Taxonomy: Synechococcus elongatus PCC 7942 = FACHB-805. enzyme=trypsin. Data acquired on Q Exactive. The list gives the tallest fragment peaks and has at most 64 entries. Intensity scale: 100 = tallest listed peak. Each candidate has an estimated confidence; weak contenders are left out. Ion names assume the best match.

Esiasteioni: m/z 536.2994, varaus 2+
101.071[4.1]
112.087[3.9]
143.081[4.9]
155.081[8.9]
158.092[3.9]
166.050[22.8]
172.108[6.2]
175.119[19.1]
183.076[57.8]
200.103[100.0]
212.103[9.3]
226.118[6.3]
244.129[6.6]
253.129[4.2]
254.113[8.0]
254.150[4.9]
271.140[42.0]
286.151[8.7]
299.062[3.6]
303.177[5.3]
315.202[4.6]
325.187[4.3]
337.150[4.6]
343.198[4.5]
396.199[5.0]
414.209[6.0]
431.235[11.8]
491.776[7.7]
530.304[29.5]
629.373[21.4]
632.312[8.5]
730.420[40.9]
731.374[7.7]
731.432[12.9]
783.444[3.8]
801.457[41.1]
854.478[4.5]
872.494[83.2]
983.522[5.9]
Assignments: {"y1+": 175.119, "y2+": 303.177, "y3+": 431.235, "y4+": 530.304, "y5+": 629.373, "y6+": 730.420, "y7+": 801.457, "y8+": 872.494, "b2+": 200.103, "b3+": 271.140, "y1-NH3+": 158.092, "y2-NH3+": 286.151, "y3-NH3+": 414.209, "y7-H2O+": 783.444, "y8-H2O+": 854.478, "y9-NH3+": 983.522, "y9-H2O++": 491.776, "b2-NH3+": 183.076, "b3-H2O+": 253.129, "b3-NH3+": 254.113, "a2+": 172.108, "internal AA": 143.081, "internal AAT-H2O": 226.118, "internal AAT": 244.129, "internal AATV": 343.198, "immonium Q": 101.071, "immonium R-NH3": 112.087}
Best candidate: AQAATVVQQR, 99%
Modifications: none; Monoisotopic mass: 1070.5833 Da; Mass error: +0.9 ppm; Cleavages seen: 8 of 9; Taxon: Synechococcus elongatus; Precursor neutral mass: 1070.584 Da; Stretches of unproven order: A1-Q2